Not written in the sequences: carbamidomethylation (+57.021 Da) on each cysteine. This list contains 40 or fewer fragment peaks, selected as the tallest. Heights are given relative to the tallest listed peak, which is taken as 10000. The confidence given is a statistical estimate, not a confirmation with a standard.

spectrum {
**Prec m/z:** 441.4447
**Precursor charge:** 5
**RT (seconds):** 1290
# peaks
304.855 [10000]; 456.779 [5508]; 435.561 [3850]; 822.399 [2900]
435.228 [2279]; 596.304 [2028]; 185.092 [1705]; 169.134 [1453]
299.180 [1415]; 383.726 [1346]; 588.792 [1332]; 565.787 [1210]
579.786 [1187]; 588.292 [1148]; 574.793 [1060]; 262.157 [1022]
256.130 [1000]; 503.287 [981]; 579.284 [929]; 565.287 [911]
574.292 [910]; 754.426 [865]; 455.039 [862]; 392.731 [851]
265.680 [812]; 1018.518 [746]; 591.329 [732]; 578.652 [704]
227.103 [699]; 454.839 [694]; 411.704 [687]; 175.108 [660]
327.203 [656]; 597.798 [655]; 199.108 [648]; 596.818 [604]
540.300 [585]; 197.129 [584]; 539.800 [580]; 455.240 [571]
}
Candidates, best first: {"TTAPVPEPTKPGDPREARRK": 0.90}
Calculated mass: 2202.1869 Da
Precursor error: +0.1 ppm
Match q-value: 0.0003
Source protein: Zinc finger CCCH domain-containing protein 18 (ZC3H18, Q86VM9)
Protein positions: 652-671
Species: Homo sapiens
Order not shown by the fragments: T1-V5, P6-E7, P8-K10, P11-D13, P14-E16, A17-K20
Identified fragments:
| m/z | ion |
|---|---|
| 169.134 | PV-CO internal |
| 175.108 | a2 |
| 185.092 | b2-H2O |
| 197.129 | PV internal |
| 199.108 | PT internal |
| 227.103 | PE internal |
| 256.130 | b3-H2O |
| 265.680 | y4++ |
| 304.855 | y7+++ |
| 327.203 | PTK internal |
| 456.779 | y7++ |
| 503.287 | y13+++ |
| 578.652 | y15+++ |
| 591.329 | y10++ |
| 596.304 | PTKPGD internal |
| 754.426 | y13++ |

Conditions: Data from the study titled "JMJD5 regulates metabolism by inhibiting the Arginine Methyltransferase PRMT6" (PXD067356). The study covers Homo sapiens and Mus musculus. The sample: genotype: JMJD5 catalytically dead mutant. The proteins underwent trypsin digestion. Note that the data were acquired on Orbitrap Fusion Lumos with HCD fragmentation.